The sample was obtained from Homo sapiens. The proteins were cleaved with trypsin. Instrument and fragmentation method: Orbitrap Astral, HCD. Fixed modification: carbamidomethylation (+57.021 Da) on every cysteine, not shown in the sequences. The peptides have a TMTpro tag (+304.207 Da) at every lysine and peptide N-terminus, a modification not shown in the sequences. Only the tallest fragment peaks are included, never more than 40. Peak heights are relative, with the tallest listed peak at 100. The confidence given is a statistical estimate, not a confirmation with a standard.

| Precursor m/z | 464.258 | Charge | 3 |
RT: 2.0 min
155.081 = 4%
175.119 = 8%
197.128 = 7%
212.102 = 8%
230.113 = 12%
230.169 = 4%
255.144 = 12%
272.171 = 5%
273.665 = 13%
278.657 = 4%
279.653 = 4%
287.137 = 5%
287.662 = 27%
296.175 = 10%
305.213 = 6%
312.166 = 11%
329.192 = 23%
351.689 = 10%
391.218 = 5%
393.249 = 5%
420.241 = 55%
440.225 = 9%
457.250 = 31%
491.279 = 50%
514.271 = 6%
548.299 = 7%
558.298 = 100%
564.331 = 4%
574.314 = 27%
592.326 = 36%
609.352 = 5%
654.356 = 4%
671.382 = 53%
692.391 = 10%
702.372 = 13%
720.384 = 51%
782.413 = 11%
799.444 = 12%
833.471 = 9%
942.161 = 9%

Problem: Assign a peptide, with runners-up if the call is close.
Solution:
#1 DATQITQGPR	very high

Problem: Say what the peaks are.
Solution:
- y1, 175.119
- y2, 272.171
- y3, 329.192
- y4, 457.250
- y5, 558.298
- y5(2+), 279.653
- y6, 671.382
- y7, 799.444
- b1, 420.241
- b2, 491.279
- b3, 592.326
- b4, 720.384
- b5, 833.471
- y2-NH3, 255.144
- y3-NH3, 312.166
- y4-NH3, 440.225
- y6-NH3, 654.356
- y7-NH3, 782.413
- y7-H2O(2+), 391.218
- b3-H2O, 574.314
- b4-H2O, 702.372
- a3, 564.331
- a4, 692.391
- internal GP, 155.081
- internal TQ-H2O, 212.102
- internal TQ, 230.113
- internal TQG, 287.137
- intact tag, 305.213

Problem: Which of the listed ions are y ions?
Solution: y1, y2, y3, y4, y5, y6 and y7.

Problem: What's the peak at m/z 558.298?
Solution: m/z: 558.298 | Ion: y5 | Description: the last 5 residues (TQGPR), charge 1+